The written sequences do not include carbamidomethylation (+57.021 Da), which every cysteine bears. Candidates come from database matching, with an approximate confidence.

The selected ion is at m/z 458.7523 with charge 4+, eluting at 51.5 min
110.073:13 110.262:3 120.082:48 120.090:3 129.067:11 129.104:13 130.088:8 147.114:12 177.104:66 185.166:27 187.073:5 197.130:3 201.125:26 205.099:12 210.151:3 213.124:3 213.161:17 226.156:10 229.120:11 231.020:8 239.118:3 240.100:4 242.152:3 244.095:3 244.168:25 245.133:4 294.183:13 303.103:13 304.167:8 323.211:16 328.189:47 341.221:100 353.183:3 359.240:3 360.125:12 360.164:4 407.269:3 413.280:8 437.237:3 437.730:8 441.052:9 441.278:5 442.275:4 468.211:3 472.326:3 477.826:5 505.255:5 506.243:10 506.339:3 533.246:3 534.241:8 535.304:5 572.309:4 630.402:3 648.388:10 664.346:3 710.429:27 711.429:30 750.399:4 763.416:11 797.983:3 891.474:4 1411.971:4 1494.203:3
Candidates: {"VLDLMQQLQDLGHPPK": 0.99}
Molecular formula: C81H134N22O24S
Calculated mass: 1830.9662 Da
Precursor error: +7.6 ppm
Intensity explained: 46%
Bonds covered: 10 of 15
Protein match: Peroxisomal biogenesis factor 19 (PEX19, P40855)
Position in protein: 251-266
Neutral mass: 1830.980 Da
Ions assigned: 341.221 y3, 328.189 b3, 185.166 a2, 244.168 y2, 213.161 b2, 323.211 y3-H2O, 129.104 y1-H2O, 110.073 H immonium, 147.114 y1, 763.416 y7, 648.388 y6, 226.156 y2-H2O, 130.088 y1-NH3, 413.280 a4, 437.730 y8-NH3++, 441.278 b4, 535.304 y5, 891.474 y8, 360.164 internal-DLM, 437.237 y8-H2O++

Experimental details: Taxon: Homo sapiens. Fragmentation = HCD.